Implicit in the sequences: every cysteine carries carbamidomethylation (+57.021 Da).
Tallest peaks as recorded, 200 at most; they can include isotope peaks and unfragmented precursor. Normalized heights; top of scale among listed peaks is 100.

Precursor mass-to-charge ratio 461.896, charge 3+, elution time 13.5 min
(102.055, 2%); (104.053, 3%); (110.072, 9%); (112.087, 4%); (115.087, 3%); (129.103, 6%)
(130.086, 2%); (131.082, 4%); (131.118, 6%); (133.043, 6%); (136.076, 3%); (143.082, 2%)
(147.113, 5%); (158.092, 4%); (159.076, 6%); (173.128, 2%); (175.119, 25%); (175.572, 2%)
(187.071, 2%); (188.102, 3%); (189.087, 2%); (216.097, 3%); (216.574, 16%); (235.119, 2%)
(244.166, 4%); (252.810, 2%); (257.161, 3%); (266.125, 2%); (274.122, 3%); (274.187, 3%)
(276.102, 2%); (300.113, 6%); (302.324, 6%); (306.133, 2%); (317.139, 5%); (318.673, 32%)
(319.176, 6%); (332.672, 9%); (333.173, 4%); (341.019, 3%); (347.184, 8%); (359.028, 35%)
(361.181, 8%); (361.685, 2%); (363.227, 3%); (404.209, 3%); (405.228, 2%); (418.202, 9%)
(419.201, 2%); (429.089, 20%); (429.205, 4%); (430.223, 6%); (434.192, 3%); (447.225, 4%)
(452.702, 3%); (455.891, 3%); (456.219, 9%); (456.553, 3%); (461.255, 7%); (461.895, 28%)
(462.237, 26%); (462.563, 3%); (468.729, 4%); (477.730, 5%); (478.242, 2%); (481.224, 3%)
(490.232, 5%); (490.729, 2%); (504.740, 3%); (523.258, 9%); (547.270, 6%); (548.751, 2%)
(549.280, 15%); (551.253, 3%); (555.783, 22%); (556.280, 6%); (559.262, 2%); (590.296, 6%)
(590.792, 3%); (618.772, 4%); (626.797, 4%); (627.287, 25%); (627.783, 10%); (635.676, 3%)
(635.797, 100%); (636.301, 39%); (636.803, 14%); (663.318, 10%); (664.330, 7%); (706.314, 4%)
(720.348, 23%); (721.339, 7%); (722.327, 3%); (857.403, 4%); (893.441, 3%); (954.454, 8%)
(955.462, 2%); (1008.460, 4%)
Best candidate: ICRPHGNSGMVR 99%
Chemical formula: C55H94N22O16S2 | Intensity explained: 61% | Cleavages seen: 10 of 11 | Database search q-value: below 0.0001 | From protein: LSU ribosomal protein L35AE (QR46_0370, A0A132NZZ2) | Location: 65-76 | Species: Giardia duodenalis | Residues whose order the peaks leave open: S8-G9
What each peak is:
m/z 175.119: y1
m/z 274.187: y2
m/z 405.228: y3
m/z 549.280: y5
m/z 663.318: y6
m/z 720.348: y7
m/z 857.403: y8
m/z 429.205: y8 2+
m/z 954.454: y9
m/z 477.730: y9 2+
m/z 555.783: y10 2+
m/z 635.797: y11 2+
m/z 274.122: b2
m/z 430.223: b3
m/z 664.330: b5
m/z 332.672: b5 2+
m/z 361.181: b6 2+
m/z 418.202: b7 2+
m/z 490.232: b9 2+
m/z 158.092: y1-NH3
m/z 257.161: y2-NH3
m/z 468.729: y9-H2O 2+
m/z 547.270: y10-NH3 2+
m/z 626.797: y11-H2O 2+
m/z 627.287: y11-NH3 2+
m/z 481.224: b9-H2O 2+
m/z 455.891: parent-H2O 3+
m/z 456.219: parent-NH3 3+
m/z 461.895: parent 3+
m/z 235.119: int(PH)
m/z 276.102: int(SGM)
m/z 317.139: int(CR)
m/z 551.253: int(CRPH)
m/z 104.053: imm. M
m/z 110.072: imm. H
m/z 112.087: imm. R-NH3
m/z 133.043: imm. C(cam)
m/z 333.173: b5 2+ isotope
m/z 361.685: b6 2+ isotope
m/z 456.553: parent-NH3 3+ isotope
m/z 490.729: b9 2+ isotope
m/z 556.280: y10 2+ isotope
m/z 627.783: y11-NH3 2+ isotope
m/z 636.301: y11 2+ isotope
m/z 636.803: y11 2+ 2nd isotope
m/z 955.462: y9 isotope

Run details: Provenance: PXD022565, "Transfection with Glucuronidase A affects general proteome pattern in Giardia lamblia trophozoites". The origin of the sample is Giardia duodenalis assemblage B. Experimental condition: strain: WBC6; material: trophozoites; genotype: wild type (untransfected); medium: modified TYI-S-33. Protease: trypsin. The measurements used Q Exactive HF as the mass spectrometer and HCD for fragmentation.